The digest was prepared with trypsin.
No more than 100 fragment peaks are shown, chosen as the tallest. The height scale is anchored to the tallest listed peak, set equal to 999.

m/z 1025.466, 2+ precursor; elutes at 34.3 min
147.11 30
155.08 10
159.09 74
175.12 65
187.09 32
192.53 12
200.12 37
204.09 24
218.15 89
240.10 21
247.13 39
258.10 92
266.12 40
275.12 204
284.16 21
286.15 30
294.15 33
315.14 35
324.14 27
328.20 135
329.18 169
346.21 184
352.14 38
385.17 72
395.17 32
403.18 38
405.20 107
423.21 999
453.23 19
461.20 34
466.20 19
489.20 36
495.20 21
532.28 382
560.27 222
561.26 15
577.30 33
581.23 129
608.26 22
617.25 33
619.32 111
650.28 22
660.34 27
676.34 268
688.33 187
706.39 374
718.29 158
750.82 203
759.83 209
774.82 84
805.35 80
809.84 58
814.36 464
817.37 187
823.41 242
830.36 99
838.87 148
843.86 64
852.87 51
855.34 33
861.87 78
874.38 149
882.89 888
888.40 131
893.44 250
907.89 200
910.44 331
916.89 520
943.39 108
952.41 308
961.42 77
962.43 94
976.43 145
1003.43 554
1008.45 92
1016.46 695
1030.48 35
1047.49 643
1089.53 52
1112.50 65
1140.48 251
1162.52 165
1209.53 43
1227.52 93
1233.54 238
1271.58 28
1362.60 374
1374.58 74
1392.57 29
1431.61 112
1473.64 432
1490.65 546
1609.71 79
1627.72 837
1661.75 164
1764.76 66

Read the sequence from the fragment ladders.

The neutral mass calculated from the precursor m/z 1025.466 and charge 2+ is 2048.917 Da.

From a start of water plus a proton (19.018), the y ions read from the C-terminal end:
y1 147.11: +128.09 = K
y2 218.15: +71.04 = A
y3 346.21: +128.06 = Q
y4 532.28: +186.07 = W
y5 619.32: +87.04 = S
y6 676.34: +57.02 = G
y7 823.41: +147.07 = F
y8 910.44: +87.03 = S
y9 1047.49: +137.05 = H
y10 1162.52: +115.03 = D
y11 1233.54: +71.02 = A
y12 1362.60: +129.06 = E
y13 1490.65: +128.05 = Q
y14 1627.72: +137.07 = H
y15 1764.76: +137.04 = H
Taking the last y ion from MH+ leaves 285.16 = possibly V + W

Take a proton (1.007) as the start and read the b series from the N-terminus:
b2 286.15: +285.14 = possibly E + R, or V + W
b3 423.21: +137.06 = H
b4 560.27: +137.06 = H
b5 688.33: +128.06 = Q
b6 817.37: +129.04 = E
b7 888.40: +71.03 = A
b8 1003.43: +115.03 = D
b9 1140.48: +137.05 = H
b10 1227.52: +87.04 = S
b11 1374.58: +147.06 = F
b12 1431.61: +57.03 = G

Combined: [gap 285.14]HHQEADHSFGSWQAK. These steps give only the mass of each gap.

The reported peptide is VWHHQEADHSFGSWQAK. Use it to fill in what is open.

Gap 285.14 -> VW (285.148)
Calculated mass 2048.924 Da; observed 2048.917 Da.

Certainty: 99%
Matched peaks:
m/z 423.21: b(3)
m/z 882.89: y(15)++
m/z 1627.72: y(14)
m/z 1016.46: p-H2O++
m/z 1047.49: y(9)
m/z 1003.43: b(8)
m/z 1490.65: y(13)
m/z 916.89: b(15)++
m/z 814.36: y(14)++
m/z 1473.64: y(13)-NH3
m/z 532.28: y(4)
m/z 1362.60: y(12)
m/z 910.44: y(8)
m/z 952.41: b(16)++
m/z 676.34: y(6)
m/z 1140.48: b(9)
m/z 823.41: y(7)
m/z 1233.54: y(11)
m/z 560.27: b(4)
m/z 759.83: b(13)++
m/z 275.12: internal HH
m/z 750.82: b(13)-H2O++
m/z 907.89: b(15)-H2O++
m/z 817.37: b(6)
m/z 688.33: b(5)
m/z 346.21: y(3)
m/z 329.18: y(3)-NH3
m/z 1162.52: y(10)
m/z 874.38: y(15)-NH3++
m/z 328.20: y(3)-H2O
m/z 888.40: b(7)
m/z 1431.61: b(12)
m/z 619.32: y(5)
m/z 405.20: b(3)-H2O
m/z 1227.52: b(10)
m/z 218.15: y(2)
m/z 805.35: y(14)-H2O++
m/z 1609.71: y(14)-H2O
m/z 1374.58: b(11)
m/z 159.09: imm W
m/z 1764.76: y(15)
m/z 1112.50: a(9)
m/z 843.86: b(14)-H2O++
m/z 852.87: b(14)++
m/z 1209.53: b(10)-H2O
m/z 266.12: internal HQ
m/z 247.13: internal HH-CO
m/z 315.14: internal WQ
m/z 1030.48: y(9)-NH3
m/z 461.20: internal WHH
m/z 395.17: internal HQE
m/z 286.15: b(2)
m/z 147.11: y(1)
m/z 660.34: a(5)
m/z 324.14: internal WH
m/z 466.20: internal HQEA